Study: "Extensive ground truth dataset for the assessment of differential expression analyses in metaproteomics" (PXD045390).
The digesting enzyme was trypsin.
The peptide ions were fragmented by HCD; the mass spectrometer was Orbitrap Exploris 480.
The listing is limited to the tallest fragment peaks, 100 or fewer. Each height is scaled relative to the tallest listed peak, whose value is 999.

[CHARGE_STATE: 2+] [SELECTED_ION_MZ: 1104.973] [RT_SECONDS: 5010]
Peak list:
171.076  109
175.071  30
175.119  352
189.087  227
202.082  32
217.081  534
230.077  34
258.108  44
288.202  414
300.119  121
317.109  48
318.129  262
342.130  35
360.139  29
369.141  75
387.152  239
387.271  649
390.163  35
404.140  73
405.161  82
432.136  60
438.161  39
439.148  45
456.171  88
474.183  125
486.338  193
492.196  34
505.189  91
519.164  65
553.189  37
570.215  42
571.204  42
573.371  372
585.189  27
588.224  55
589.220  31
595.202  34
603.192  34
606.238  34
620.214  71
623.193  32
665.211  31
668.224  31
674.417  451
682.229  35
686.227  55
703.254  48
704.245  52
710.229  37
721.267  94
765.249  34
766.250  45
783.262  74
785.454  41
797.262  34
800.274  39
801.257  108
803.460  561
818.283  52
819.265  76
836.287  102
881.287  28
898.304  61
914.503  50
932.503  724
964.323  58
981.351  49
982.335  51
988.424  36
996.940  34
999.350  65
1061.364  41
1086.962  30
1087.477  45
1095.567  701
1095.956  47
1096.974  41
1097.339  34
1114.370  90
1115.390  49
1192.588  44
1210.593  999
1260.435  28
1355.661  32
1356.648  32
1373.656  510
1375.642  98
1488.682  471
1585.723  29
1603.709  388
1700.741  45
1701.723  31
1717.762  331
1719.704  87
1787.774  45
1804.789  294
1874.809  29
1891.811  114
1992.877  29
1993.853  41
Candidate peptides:
  SETSSNDDYDYEETSVVLR (0.99)
Modified residues: none
Molecular formula: C91H137N23O41
Monoisotopic mass: 2207.9342 Da
Intensity explained: 80%
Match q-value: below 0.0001
Precursor neutral mass: 2207.931 Da
Order not fixed by the main ion series: S1-E2
Assignments: 1210.593: y10; 932.503: y8; 1095.567: y9; 387.271: y3; 803.460: y7; 217.081: b2; 1373.656: y11; 1488.682: y12; 674.417: y6; 288.202: y2; 1603.709: y13; 573.371: y5; 175.119: y1; 1717.762: y14; 1804.789: y15; 318.129: b3; 387.152: b4-H2O; 189.087: a2; 486.338: y4; 474.183: b5-H2O; 300.119: b3-H2O; 1891.811: y16; 836.287: b8; 721.267: b7; 1114.370: b10; 405.161: b4; 819.265: b8-NH3; 404.140: int SSND; 999.350: b9; 432.136: int SNDD; 588.224: b6-H2O; 818.283: b8-H2O; 703.254: b7-H2O; 317.109: int SND; 1192.588: y10-H2O; 571.204: int YDYE; 785.454: y7-H2O; 988.424: y17-NH3^2+; 342.130: int EET-H2O; 390.163: int TSSN; 230.077: int ND; 606.238: b6; 492.196: b5; 996.940: y17^2+; 202.082: int SN; 175.071: int SS; 1992.877: y17; 360.139: int EET